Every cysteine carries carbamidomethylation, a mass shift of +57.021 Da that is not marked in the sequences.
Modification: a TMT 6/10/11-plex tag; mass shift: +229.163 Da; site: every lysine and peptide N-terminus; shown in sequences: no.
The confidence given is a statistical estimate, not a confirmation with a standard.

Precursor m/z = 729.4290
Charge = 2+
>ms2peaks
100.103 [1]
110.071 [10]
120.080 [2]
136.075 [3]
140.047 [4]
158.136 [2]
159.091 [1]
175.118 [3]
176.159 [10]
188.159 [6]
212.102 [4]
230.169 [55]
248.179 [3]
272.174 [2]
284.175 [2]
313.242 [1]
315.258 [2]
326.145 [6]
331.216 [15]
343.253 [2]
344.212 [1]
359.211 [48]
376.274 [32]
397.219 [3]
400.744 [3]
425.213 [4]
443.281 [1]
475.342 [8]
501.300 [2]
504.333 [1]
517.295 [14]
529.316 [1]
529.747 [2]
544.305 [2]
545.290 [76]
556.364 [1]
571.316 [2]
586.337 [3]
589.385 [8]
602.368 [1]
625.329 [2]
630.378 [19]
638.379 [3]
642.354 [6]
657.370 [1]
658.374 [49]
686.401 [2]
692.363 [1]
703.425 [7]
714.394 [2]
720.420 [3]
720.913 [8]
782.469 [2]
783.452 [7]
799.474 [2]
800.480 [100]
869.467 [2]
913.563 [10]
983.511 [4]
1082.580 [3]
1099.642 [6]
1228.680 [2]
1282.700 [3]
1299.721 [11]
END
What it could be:
#1 EWIPNNVK, 0.99
Modifications: only the fixed ones; Elemental formula: C62[13C]8H110N14[15N]2O17; Monoisotopic mass: 1456.8444 Da; Share of listed intensity explained: 82%; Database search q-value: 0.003; Precursor neutral mass: 1456.843 Da; Order taken from the database: none
Marked peaks:
m/z 376.274: y(1) +K
m/z 475.342: y(2) +V
m/z 589.385: y(3) +N
m/z 703.425: y(4) +N
m/z 800.480: y(5) +P
m/z 400.744: y(5)^2+
m/z 913.563: y(6) +I
m/z 1099.642: y(7) +W
m/z 359.211: b(1) +E
m/z 545.290: b(2) +W
m/z 658.374: b(3) +I
m/z 869.467: b(5) +PN
m/z 983.511: b(6) +N
m/z 1082.580: b(7) +V
m/z 686.401: y(4)-NH3
m/z 783.452: y(5)-NH3
m/z 331.216: a(1)
m/z 517.295: a(2)
m/z 630.378: a(3)
m/z 720.420: precursor-H2O^2+
m/z 720.913: precursor-NH3^2+
m/z 212.102: PN internal
m/z 326.145: PNN internal
m/z 397.219: WIP internal
m/z 425.213: PNNV internal
m/z 159.091: immonium W
m/z 230.169: cleaved tag

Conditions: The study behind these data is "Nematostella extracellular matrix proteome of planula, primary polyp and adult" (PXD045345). In terms of species, the sample is from Nematostella vectensis. Experimental condition: material: decellularized mesoglea (extracellular matrix). The digestion used trypsin. MS/MS acquired on Q Exactive.